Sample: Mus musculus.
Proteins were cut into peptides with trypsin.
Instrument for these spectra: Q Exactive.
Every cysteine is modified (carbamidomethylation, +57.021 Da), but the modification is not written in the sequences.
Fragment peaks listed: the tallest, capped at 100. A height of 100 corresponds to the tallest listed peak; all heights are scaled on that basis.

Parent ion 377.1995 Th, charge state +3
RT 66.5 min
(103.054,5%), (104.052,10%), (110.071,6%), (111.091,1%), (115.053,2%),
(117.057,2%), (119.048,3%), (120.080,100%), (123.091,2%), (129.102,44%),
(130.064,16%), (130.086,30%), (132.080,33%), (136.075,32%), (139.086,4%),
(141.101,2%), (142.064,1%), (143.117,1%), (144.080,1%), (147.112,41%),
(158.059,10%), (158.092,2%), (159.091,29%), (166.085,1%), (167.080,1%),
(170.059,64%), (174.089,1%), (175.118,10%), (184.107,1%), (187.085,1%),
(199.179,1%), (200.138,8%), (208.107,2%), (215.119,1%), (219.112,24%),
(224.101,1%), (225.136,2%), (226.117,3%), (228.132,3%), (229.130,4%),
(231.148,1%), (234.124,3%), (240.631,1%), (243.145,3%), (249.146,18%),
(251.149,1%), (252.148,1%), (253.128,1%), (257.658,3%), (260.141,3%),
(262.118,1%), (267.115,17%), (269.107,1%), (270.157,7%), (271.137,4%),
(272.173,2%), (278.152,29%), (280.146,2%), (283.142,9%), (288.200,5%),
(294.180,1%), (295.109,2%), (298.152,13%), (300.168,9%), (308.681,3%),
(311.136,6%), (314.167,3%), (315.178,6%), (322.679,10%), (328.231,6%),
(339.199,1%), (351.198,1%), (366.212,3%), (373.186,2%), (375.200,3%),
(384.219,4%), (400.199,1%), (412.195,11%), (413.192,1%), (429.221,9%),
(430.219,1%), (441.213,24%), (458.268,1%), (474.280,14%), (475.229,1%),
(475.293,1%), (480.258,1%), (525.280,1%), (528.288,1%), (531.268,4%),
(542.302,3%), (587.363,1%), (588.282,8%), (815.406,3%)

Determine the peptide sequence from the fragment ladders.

Precursor: m/z 377.1995; charge: 3+; neutral mass: 1128.577 Da.

y series, C-terminal residue first, counted from water plus a proton (19.018):
y1 147.112: +128.094 = K
y2 278.152: +131.040 = M
y3 441.213: +163.061 = Y
y4 588.282: +147.069 = F
y6 815.406: +227.124 = a gap that fits A + R, or L/I + N, or Q + V (order open)
From: last y ion; to: whole peptide (MH+); difference: 314.18 = a gap that fits K + W (order open)

Start at 1.007 (a proton) and follow the b series from the N-terminus:
b2 315.178: +314.171 = a gap that fits K + W (order open)
b3 429.221: +114.043 = N
b4 542.302: +113.081 = L/I

Sequence with mass gaps: <gap 314.171>NLFYMK. Mass does not tell L from I, so L stands for either.

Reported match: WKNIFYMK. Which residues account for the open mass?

The gap of 314.171 is WK, calculated 314.174.
Total: 1128.579 Da calculated, 1128.577 Da from the precursor.

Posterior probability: 99%
Matched peaks:
imm. M: 104.052
imm. F: 120.080
y1-H2O: 129.102
y1-NH3: 130.086
imm. Y: 136.075
y1: 147.112
b2 2+: 158.092
imm. W: 159.091
int(NI-CO): 200.138
int(NI): 228.132
int(KN): 243.145
y2-H2O: 260.141
int(YM-CO): 267.115
y2: 278.152
int(FY-CO): 283.142
int(YM): 295.109
b2-NH3: 298.152
int(FY): 311.136
b2: 315.178
int(NIF): 375.200
b3-NH3: 412.195
b3: 429.221
y3: 441.213
b4-NH3: 525.280
b4: 542.302
y4: 588.282
y6: 815.406